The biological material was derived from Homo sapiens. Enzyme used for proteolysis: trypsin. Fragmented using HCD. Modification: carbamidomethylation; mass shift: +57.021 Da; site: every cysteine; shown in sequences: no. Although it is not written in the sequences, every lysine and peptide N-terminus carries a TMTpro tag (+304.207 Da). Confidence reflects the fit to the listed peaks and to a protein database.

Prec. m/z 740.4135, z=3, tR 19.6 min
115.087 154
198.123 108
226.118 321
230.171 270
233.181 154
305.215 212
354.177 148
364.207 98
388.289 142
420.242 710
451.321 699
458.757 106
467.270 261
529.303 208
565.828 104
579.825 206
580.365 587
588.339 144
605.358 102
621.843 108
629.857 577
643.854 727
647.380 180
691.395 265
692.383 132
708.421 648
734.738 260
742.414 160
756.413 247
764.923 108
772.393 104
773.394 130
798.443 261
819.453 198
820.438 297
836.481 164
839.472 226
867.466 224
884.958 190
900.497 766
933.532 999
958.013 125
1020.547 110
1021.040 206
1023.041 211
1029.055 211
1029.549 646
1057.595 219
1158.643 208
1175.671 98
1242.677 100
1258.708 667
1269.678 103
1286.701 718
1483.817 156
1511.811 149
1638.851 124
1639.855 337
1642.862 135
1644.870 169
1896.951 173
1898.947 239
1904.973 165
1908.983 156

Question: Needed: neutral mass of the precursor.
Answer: The calculation (m/z − 1.00728) × 3 returns 2218.219 Da.

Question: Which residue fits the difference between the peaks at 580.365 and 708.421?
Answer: The observed gap, 128.056, agrees with the residue mass of glutamine (Q), 128.059.

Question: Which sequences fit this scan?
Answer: DARPALETQPQQEK
Estimated confidence: 99%
Also possible: none found

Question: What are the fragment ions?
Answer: 451.321 y1 | 580.365 y2 | 708.421 y3 | 836.481 y4 | 933.532 y5 | 467.270 y5^2+ | 900.497 y13^2+ | 420.242 b1 | 647.380 b3 | 1057.595 b7 | 529.303 b7^2+ | 1158.643 b8 | 579.825 b8^2+ | 1286.701 b9 | 643.854 b9^2+ | 692.383 b10^2+ | 1511.811 b11 | 756.413 b11^2+ | 1639.855 b12 | 820.438 b12^2+ | 884.958 b13^2+ | 691.395 y3-NH3 | 819.453 y4-NH3 | 458.757 y5-NH3^2+ | 364.207 b4-NH3^2+ | 798.443 b5-NH3 | 1269.678 b9-NH3 | 1258.708 a9 | 1483.817 a11 | 734.738 precursor-NH3^3+ | 198.123 int QP-CO | 226.118 int QP | 354.177 int QPQ | 305.215 cleaved tag

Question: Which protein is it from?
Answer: Soluble lamin-associated protein of 75 kDa (FAM169A, Q9Y6X4), residues 402 to 415.

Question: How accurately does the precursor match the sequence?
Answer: Using the theoretical m/z of 740.4140, one obtains an error of -0.7 ppm.